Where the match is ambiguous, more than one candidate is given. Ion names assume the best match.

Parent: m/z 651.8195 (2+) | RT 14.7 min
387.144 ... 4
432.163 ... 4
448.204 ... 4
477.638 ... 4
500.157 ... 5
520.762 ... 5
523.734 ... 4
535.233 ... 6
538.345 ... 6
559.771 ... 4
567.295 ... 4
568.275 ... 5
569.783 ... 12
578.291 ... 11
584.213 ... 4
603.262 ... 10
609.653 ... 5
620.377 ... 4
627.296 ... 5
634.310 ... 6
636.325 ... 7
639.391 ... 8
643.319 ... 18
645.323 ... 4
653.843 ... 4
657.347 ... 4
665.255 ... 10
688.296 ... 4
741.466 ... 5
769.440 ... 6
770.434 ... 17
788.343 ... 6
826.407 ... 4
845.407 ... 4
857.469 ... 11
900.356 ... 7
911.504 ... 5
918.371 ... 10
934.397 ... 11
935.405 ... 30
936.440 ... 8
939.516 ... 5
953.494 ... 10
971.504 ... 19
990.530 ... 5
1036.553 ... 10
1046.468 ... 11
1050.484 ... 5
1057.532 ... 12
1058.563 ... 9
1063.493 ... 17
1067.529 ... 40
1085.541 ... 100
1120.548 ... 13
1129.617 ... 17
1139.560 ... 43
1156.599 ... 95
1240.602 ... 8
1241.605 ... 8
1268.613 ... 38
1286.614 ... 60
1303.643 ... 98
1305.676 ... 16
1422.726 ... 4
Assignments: b11-NH3 2+ 569.783; b11 2+ 578.291; b6-H2O 620.377; p-NH3 2+ 643.319; y6 665.255; b7 769.440; y9 934.397; b9-NH3 953.494; b10-NH3 1067.529
Peptide call: [+42.0106]-VVKPATMSNNAE
Confidence in the match: unlikely, 35%
Other contenders: none in contention

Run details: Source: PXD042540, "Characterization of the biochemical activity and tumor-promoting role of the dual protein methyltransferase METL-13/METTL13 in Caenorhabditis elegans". Source organism: Caenorhabditis elegans. Mixed-stage worm extracts; EEF-1A enriched on strong cation exchange spin columns, gel band (~50 kDa) excised, in-gel chymotrypsin or Glu-C digestion, C18 desalting; nanoLC-MS/MS on Q Exactive or timsTOF Pro. The sample was digested using Glu-C.